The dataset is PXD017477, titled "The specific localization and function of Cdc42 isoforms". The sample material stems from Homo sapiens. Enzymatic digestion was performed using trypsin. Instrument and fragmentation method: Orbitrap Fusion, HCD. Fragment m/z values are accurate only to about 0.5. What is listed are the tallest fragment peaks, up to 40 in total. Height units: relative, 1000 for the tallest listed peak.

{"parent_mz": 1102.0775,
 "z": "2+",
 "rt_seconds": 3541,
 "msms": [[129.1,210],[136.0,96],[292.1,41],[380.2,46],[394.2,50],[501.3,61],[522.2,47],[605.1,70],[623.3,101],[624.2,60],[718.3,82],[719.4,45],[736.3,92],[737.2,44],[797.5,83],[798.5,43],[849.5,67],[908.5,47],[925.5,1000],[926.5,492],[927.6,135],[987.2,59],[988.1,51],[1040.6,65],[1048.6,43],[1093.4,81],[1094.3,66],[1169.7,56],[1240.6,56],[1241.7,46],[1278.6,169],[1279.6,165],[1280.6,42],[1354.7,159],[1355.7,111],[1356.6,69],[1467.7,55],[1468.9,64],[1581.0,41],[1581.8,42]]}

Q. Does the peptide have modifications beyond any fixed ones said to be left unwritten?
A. Negative.

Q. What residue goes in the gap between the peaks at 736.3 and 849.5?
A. Difference 113.2, in line with leucine or isoleucine (L/I) (residue mass 113.1).

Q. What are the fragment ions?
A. 501.3 (y4) | 925.5 (y8) | 1040.6 (y9) | 1169.7 (y10) | 1240.6 (y11) | 1354.7 (y12) | 1467.7 (y13) | 1581.0 (y14) | 987.2 (y17++) | 394.2 (b3) | 522.2 (b4) | 623.3 (b5) | 736.3 (b6) | 849.5 (b7) | 1278.6 (b11) | 129.1 (y1-H2O) | 908.5 (y8-NH3) | 605.1 (b5-H2O) | 718.3 (b6-H2O) | 1093.4 (prec-H2O++) | 136.0 (Y immonium) | 737.2 (b6 isotope) | 926.5 (y8 isotope) | 1241.7 (y11 isotope) | 1279.6 (b11 isotope) | 1355.7 (y12 isotope) | 1581.8 (y14 isotope)

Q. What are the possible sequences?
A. DDYKTLINAEDPPMVVVRK (very high, 99%)

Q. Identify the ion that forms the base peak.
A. m/z 925.5 is identified as y8, representing the last 8 residues (PPMVVVRK), charge 1+.

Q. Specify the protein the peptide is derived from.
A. Ras GTPase-activating-like protein IQGAP1 (IQGAP1, P46940), residues 853 to 871.

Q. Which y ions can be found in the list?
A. y4, y8, y9, y10, y11, y12, y13, y14 and y17.